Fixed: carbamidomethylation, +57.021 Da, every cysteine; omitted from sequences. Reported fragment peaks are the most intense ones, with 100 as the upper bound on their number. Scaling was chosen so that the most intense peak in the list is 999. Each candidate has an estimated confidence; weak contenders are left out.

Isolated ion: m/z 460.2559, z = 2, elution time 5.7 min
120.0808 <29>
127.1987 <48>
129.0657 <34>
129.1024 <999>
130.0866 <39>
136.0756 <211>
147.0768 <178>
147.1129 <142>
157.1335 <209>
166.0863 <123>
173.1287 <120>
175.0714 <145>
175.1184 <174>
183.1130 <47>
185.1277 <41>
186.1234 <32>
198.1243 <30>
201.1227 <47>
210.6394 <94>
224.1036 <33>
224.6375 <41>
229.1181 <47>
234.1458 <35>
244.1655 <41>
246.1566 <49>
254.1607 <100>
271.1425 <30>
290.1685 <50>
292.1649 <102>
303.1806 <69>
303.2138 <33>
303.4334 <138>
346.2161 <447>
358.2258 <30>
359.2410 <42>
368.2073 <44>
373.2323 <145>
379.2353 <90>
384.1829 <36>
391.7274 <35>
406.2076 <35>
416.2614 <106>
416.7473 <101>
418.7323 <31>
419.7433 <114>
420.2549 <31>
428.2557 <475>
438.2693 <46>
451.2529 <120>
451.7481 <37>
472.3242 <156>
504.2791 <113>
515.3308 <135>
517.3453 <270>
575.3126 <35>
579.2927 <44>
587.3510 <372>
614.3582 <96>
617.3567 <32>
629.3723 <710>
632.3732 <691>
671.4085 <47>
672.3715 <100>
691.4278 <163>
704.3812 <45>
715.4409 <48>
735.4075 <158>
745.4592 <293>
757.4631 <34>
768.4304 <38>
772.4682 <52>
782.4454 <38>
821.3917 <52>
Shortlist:
  M(ox)GKDLIAR: 90%
Mods: oxidation on M1
Formula: C38H70N12O12S
Bond coverage: 7 of 7
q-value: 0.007
Precursor neutral mass: 918.497 Da
Order taken from the database: none
Fragment assignments: y1+ 175.1184; y2+ 246.1566; y6++ 358.2258; y3+ 359.2410; parent-CH4SO++ 428.2557; parent-H2O++ 451.2529; parent-NH3++ 451.7481; y4+ 472.3242; y5+ 587.3510; y6+ 715.4409; y7+ 772.4682

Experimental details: Digestion: trypsin. For these spectra the fragmentation method was HCD.